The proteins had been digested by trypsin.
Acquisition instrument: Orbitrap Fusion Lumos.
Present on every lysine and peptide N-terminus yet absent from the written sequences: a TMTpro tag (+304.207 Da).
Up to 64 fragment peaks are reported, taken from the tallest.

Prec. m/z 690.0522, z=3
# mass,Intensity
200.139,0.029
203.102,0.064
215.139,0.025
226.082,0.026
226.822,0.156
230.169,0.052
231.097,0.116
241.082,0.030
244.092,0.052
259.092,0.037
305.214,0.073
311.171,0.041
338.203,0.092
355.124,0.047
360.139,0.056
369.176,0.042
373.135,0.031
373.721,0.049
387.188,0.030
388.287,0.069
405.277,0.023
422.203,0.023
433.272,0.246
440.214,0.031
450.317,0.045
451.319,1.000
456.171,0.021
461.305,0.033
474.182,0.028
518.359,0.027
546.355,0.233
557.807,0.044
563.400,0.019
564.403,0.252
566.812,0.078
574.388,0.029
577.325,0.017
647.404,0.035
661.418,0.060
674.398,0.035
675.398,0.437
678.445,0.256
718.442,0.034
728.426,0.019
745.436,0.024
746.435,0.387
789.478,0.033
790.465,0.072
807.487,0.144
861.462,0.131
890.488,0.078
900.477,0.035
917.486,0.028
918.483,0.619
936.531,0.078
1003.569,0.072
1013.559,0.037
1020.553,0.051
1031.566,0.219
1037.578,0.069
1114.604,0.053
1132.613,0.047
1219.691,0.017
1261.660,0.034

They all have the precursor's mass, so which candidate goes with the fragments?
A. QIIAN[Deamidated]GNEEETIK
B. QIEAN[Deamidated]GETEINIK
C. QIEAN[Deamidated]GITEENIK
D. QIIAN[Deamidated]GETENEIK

(C)
b and y ions matched in the spectrum: 4 for A, 9 for B, 15 for C and 10 for D.

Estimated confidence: firm
Annotation: 203.102 int. TE-CO, 215.139 int. IT, 226.082 int. EN-H2O, 231.097 int. TE, 241.082 int. EE-H2O, 244.092 int. EN, 259.092 int. EE, 305.214 cleaved tag, 355.124 int. EEN-H2O, 360.139 int. TEE, 373.135 int. EEN, 387.188 int. N[Deamidated]GIT, 405.277 a1, 433.272 b1, 451.319 y1, 474.182 int. TEEN, 518.359 a2, 546.355 b2, 564.403 y2, 647.404 a3, 661.418 y3-NH3, 675.398 b3, 678.445 y3, 718.442 a4, 728.426 b4-H2O, 746.435 b4, 789.478 y4-H2O, 790.465 y4-NH3, 807.487 y4, 861.462 b5, 890.488 a6, 900.477 b6-H2O, 918.483 b6, 936.531 y5, 1003.569 a7, 1013.559 b7-H2O, 1020.553 y6-NH3, 1031.566 b7, 1037.578 y6, 1114.604 b8-H2O, 1132.613 b8, 1261.660 b9